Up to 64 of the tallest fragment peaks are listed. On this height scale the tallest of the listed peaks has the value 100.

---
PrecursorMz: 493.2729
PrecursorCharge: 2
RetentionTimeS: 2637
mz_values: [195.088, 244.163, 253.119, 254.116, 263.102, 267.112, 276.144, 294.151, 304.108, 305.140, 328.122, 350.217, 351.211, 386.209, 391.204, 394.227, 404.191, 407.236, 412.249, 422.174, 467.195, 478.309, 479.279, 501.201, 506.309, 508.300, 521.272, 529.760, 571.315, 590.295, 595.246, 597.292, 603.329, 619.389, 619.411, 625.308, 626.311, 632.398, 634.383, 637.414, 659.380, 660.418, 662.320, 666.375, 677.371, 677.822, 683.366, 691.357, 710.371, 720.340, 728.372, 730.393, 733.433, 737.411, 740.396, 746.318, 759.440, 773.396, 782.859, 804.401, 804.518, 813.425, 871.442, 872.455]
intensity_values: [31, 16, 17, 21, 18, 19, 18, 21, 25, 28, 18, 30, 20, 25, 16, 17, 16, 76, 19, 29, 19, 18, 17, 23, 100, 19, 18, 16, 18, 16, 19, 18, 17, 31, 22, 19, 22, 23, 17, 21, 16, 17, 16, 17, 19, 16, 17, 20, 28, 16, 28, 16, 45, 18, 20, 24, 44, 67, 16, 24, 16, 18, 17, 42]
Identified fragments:
506.309  b5+
407.236  b4+
773.396  y7+
733.433  b7+
619.389  b6+
350.217  b3+
478.309  a5+
253.119  y2+
Proposed sequence: VIHGVINSF
How sure: 0.98
Runners-up: none close
Modifications: none
Chemical formula: C46H72N12O12
Observed mass: 984.531 Da
Order taken from the database: V1-I2, S8-F9

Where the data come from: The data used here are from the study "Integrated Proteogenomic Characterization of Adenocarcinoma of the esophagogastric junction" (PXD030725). Organism of origin: Homo sapiens. Sample details: material: esophagogastric junction tissue. Digestion of the proteins employed trypsin. Analysis was carried out on autoflex.